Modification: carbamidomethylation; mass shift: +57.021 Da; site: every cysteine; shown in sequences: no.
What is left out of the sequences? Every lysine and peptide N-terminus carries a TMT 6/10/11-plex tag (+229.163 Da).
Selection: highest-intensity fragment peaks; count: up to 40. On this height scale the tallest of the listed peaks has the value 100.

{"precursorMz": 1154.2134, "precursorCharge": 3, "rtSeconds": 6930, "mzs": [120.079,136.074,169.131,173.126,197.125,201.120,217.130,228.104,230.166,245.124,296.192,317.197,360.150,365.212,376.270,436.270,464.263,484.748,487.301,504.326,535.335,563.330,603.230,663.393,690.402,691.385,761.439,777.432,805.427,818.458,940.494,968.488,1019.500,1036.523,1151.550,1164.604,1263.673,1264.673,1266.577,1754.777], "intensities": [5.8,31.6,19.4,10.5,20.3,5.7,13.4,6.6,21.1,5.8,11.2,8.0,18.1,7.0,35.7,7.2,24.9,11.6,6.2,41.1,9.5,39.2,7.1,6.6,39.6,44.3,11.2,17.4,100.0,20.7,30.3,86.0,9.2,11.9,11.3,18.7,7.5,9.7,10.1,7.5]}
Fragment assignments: 376.270 [y1 +K] | 504.326 [y2 +Q] | 690.402 [y3 +W] | 761.439 [y4 +A] | 818.458 [y5 +G] | 1036.523 [y6 +W[Dioxidation]] | 1151.550 [y7 +D] | 1266.577 [y8 +D] | 317.197 [b1 +S] | 464.263 [b2 +F] | 563.330 [b3 +V] | 691.385 [b4 +Q] | 805.427 [b5 +N] | 968.488 [b6 +Y] | 1164.604 [b8 +PV] | 1263.673 [b9 +V] | 487.301 [y2-NH3] | 1019.500 [y6-NH3] | 436.270 [a2] | 535.335 [a3] | 663.393 [a4] | 777.432 [a5] | 940.494 [a6] | 169.131 [PV-CO internal] | 173.126 [SI-CO internal] | 197.125 [PV internal] | 201.120 [SI internal] | 217.130 [PF-CO internal] | 245.124 [PF internal] | 296.192 [PVV internal] | 360.150 [DPF internal] | 603.230 [PFDQD internal] | 120.079 [imm. F] | 136.074 [imm. Y] | 230.166 [cleaved tag] | 1264.673 [b9 isotope]
Leading candidate: SFVQNYPVVSIEDPFDQDDW[Dioxidation]GAWQK
Confidence: 0.90
Also possible: none
PTMs: dioxidation on W20 | Formula: C153[13C]8H228N34[15N]2O49 | Explained intensity: 96% | Backbone bonds with an ion: 16 of 24 | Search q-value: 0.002 | Order not shown by the fragments: P7-V8, S10-Q17

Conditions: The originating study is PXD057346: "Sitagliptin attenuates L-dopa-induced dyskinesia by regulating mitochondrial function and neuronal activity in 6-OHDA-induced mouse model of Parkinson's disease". The sample was prepared from Mus musculus. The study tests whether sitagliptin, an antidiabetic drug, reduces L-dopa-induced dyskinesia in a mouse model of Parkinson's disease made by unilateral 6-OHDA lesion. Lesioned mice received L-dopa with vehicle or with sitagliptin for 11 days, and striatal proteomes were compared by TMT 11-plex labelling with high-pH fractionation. The sample: run type: fraction series; material: striatum; mixed conditions: vehicle + L-dopa and sitagliptin + L-dopa; fraction: fraction 01. The protein sample was treated with trypsin for digestion. Acquisition: HCD on Orbitrap Exploris 240.